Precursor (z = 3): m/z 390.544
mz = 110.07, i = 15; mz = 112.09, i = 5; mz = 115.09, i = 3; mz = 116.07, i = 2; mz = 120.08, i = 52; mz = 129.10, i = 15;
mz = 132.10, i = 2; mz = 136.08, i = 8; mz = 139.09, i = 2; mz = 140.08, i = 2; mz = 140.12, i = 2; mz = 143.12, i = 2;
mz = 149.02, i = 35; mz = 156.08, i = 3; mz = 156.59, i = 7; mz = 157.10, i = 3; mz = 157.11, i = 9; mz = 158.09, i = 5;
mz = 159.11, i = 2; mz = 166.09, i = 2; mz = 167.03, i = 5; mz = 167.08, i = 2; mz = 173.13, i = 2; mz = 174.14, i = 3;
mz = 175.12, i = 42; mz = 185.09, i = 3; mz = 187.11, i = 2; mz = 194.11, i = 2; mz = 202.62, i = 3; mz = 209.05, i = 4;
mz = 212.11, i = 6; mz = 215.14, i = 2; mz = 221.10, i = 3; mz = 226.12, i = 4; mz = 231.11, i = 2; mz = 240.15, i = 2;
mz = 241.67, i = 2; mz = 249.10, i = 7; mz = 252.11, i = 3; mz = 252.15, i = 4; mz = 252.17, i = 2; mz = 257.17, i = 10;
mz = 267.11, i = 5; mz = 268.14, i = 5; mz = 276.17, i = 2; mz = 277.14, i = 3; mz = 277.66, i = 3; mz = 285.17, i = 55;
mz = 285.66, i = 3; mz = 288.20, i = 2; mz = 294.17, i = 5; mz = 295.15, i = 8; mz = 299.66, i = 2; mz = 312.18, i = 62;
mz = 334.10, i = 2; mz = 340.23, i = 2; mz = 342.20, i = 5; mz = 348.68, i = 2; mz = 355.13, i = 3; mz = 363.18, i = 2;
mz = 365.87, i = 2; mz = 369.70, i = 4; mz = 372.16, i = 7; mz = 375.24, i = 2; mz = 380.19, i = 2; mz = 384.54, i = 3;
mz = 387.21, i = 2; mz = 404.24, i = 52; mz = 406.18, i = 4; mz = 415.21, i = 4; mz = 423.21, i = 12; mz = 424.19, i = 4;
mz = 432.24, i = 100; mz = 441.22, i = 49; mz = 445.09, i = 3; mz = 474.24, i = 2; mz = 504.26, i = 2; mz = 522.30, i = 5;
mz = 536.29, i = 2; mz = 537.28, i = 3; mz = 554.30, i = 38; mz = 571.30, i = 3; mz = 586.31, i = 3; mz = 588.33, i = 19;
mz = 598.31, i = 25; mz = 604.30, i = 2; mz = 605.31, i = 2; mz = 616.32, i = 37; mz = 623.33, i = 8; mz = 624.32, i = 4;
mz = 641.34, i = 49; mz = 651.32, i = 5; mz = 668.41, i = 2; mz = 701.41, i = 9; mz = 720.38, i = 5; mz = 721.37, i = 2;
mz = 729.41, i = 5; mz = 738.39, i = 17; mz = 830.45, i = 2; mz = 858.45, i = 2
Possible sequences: {"RQFPSLEHR": "very high, 99%"}
Modified residues: none; Chemical formula: C51H80N18O14; Bond coverage: 7 of 8; Taxon: Homo sapiens; Measured neutral mass: 1168.610 Da; Residues whose order the peaks leave open: R1-Q2
Fragment ions:
* 110.07 = imm(H)
* 112.09 = imm(R-NH3)
* 120.08 = imm(F)
* 156.59 = y2²⁺
* 157.10 = internal PS-CO
* 157.11 = y1-H2O
* 158.09 = y1-NH3
* 167.08 = internal PS-H2O
* 175.12 = y1
* 185.09 = internal PS
* 212.11 = y3-H2O²⁺
* 249.10 = internal EH-H2O
* 257.17 = a2
* 267.11 = internal EH
* 268.14 = b2-NH3
* 277.66 = y4²⁺
* 285.17 = b2
* 294.17 = y2-H2O
* 295.15 = y2-NH3
* 299.66 = b5-H2O²⁺
* 312.18 = y2
* 369.70 = y6²⁺
* 380.19 = internal LEH
* 384.54 = precursor-H2O³⁺
* 404.24 = a3
* 415.21 = b3-NH3
* 423.21 = y3-H2O
* 432.24 = b3
* 441.22 = y3
* 536.29 = y4-H2O
* 537.28 = y4-NH3
* 554.30 = y4
* 588.33 = a5
* 598.31 = b5-H2O
* 616.32 = b5
* 623.33 = y5-H2O
* 624.32 = y5-NH3
* 641.34 = y5
* 701.41 = a6
* 720.38 = y6-H2O
* 729.41 = b6
* 738.39 = y6
* 830.45 = a7
* 858.45 = b7

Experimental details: Material from Homo sapiens was analysed. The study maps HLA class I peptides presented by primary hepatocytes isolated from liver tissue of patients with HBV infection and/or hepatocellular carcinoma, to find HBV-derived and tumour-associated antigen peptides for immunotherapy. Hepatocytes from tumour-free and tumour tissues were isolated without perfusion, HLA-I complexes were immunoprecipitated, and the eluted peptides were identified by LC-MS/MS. Conditions of this sample: extract: HLA-I bound peptides (immunoprecipitation). The workflow contained no protease digestion step. Peptides were fragmented with HCD and the spectra were recorded on Orbitrap Fusion Lumos.